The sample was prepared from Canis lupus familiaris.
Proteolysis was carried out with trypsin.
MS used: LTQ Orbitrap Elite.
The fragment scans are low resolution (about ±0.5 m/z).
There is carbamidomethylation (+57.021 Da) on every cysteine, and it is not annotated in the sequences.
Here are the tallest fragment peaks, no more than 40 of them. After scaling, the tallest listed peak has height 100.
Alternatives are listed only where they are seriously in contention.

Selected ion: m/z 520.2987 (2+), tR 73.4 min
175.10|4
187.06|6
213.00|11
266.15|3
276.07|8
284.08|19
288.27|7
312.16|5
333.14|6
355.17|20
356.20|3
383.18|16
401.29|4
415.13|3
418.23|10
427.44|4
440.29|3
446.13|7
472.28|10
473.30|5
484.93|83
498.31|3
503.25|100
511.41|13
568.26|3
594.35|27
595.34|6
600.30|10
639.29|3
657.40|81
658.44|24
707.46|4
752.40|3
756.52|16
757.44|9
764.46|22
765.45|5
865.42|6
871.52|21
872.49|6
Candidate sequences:
1) APDVGQALLR [99%]
Mods: none | Formula: C45H78N14O14 | Theoretical neutral mass: 1038.5822 Da | Precursor mass error: +0.6 ppm | Bonds covered: 9 of 9 | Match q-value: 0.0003 | Precursor neutral mass: 1038.583 Da
Ions assigned:
175.10|4 (y1)
187.06|6 (unassigned)
213.00|11 (unassigned)
266.15|3 (b3-H2O)
276.07|8 (unassigned)
284.08|19 (b3)
288.27|7 (y2)
312.16|5 (unassigned)
333.14|6 (unassigned)
355.17|20 (a4)
356.20|3 (unassigned)
383.18|16 (b4)
401.29|4 (y3)
415.13|3 (unassigned)
418.23|10 (unassigned)
427.44|4 (unassigned)
440.29|3 (b5)
446.13|7 (unassigned)
472.28|10 (y4)
473.30|5 (unassigned)
484.93|83 (y9++)
498.31|3 (unassigned)
503.25|100 (unassigned)
511.41|13 (p-H2O++)
568.26|3 (b6)
594.35|27 (unassigned)
595.34|6 (unassigned)
600.30|10 (y5)
639.29|3 (b7)
657.40|81 (y6)
658.44|24 (y6 iso1)
707.46|4 (unassigned)
752.40|3 (b8)
756.52|16 (y7)
757.44|9 (y7 iso1)
764.46|22 (unassigned)
765.45|5 (unassigned)
865.42|6 (b9)
871.52|21 (y8)
872.49|6 (y8 iso1)